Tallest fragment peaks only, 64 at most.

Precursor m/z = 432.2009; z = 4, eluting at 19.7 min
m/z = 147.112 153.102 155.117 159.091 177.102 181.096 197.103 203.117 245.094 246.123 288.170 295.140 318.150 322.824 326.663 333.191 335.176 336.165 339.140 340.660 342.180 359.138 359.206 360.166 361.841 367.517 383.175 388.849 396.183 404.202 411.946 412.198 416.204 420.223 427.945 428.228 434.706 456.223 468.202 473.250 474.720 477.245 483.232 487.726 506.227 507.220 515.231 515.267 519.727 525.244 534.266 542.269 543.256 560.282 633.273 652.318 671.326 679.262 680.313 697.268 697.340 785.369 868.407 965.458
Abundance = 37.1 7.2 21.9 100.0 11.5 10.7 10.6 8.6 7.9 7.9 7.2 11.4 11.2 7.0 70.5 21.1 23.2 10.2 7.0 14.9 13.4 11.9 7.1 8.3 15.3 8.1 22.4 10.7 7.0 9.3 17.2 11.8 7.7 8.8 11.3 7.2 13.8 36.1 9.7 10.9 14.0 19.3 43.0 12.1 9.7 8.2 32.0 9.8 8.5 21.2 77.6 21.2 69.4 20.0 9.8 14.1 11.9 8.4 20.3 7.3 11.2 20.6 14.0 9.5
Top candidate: [Delta:H(2)C(2)]-KGFNSHPM[Oxidation]NHGGSWK, probable
Mods: an acetaldehyde adduct on the N-terminus and oxidation on M8
Monoisotopic mass: 1724.7842 Da
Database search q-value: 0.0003
From protein: UPF0173 metal-dependent hydrolase Fjoh_2786 (Fjoh_2786, A5FG55)
Taxon: Flavobacterium johnsoniae
Observed mass: 1724.774 Da
Annotation: 147.112 (y1), 155.117 (b1), 159.091 (imm(W)), 245.094 (internal PM[Oxidation]), 333.191 (y2), 336.165 (y6^2), 339.140 (internal NSH), 340.660 (b6-NH3^2), 342.180 (b3-NH3), 359.138 (internal PM[Oxidation]N), 359.206 (b3), 416.204 (prec-CH4SO^4), 420.223 (y3), 427.945 (prec-NH3^4), 456.223 (b4-NH3), 473.250 (b4), 477.245 (y4), 483.232 (y9-CH4SO^2), 506.227 (y9-H2O^2), 515.231 (y9^2), 519.727 (b9-NH3^2), 534.266 (y5), 542.269 (b5-H2O), 543.256 (b5-NH3), 560.282 (b5), 671.326 (y6), 680.313 (b6-NH3), 697.340 (b6), 785.369 (y7), 868.407 (y8-CH4SO), 965.458 (y9-CH4SO)

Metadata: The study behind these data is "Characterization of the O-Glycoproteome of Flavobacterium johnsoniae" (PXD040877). Source species: Flavobacterium johnsoniae UW101. The sample: strain: UW101; material: soluble fraction; extract: SDS-PAGE gel bands, trypsin digest. Peptides were produced with trypsin as the protease. Mass spectrometer: Orbitrap Fusion Lumos.